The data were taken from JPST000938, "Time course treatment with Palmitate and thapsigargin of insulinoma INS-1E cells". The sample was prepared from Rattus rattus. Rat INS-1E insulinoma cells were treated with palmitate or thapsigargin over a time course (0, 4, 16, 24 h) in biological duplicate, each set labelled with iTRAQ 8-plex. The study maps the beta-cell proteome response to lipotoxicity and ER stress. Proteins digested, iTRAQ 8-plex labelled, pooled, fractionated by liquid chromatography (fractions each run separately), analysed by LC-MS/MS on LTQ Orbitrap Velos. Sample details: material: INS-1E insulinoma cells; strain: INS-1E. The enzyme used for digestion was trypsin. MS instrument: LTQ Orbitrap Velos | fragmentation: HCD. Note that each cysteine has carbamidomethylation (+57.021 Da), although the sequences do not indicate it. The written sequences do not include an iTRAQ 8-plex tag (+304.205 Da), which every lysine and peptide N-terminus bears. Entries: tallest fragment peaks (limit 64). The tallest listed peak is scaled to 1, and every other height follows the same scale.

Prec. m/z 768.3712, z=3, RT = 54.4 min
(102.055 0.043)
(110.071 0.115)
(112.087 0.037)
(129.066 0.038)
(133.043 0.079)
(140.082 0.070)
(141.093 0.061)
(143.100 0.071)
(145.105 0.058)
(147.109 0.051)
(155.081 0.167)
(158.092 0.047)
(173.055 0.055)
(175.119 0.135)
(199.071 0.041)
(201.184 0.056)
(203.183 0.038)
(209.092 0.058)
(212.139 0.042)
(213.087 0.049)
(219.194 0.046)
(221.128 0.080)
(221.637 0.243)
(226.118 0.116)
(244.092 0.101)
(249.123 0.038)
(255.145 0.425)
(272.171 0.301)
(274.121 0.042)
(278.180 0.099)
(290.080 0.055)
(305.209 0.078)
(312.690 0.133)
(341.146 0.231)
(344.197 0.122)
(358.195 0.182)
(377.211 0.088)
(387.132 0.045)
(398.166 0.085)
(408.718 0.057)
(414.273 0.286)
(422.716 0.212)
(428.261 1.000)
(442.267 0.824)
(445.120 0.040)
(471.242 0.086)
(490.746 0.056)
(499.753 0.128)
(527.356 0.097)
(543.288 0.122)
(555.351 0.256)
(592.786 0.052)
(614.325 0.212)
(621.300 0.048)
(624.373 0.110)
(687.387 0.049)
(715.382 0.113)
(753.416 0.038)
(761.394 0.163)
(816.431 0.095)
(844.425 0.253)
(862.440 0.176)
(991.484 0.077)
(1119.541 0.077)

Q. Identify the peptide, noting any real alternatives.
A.
1) HLCEPGADGAETFADGVPR, probability 0.99

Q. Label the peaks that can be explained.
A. 102.055: immonium E, 110.071: immonium H, 112.087: immonium R-NH3, 129.066: int(GA), 133.043: immonium C(cam), 155.081: int(PG), 158.092: y1-NH3, 173.055: int(DG), 175.119: y1, 221.128: int(TF-CO), 221.637: b1^2+, 226.118: int(PGA), 244.092: int(GAD), 249.123: int(TF), 255.145: y2-NH3, 272.171: y2, 274.121: int(LC), 278.180: b2^2+, 290.080: int(CE), 305.209: intact tag, 341.146: int(PGAD), 358.195: b3^2+, 387.132: int(CEP), 398.166: int(PGADG), 414.273: a1, 422.716: b4^2+, 428.261: y4, 442.267: b1, 471.242: b5^2+, 490.746: b6-H2O^2+, 499.753: b6^2+, 527.356: a2, 543.288: y5, 555.351: b2, 592.786: b8^2+, 614.325: y6, 621.300: b9^2+, 687.387: a3, 715.382: b3, 761.394: y7, 816.431: a4, 844.425: b4, 862.440: y8, 991.484: y9, 1119.541: y11

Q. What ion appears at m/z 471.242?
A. At m/z 471.242 the ion is b5^2+, which denotes the first 5 residues (HLCEP), charge 2+.

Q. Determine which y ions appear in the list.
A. y1, y2, y4, y5, y6, y7, y8, y9 and y11.

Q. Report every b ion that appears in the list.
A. b1, b2, b3, b4, b5, b6, b8 and b9.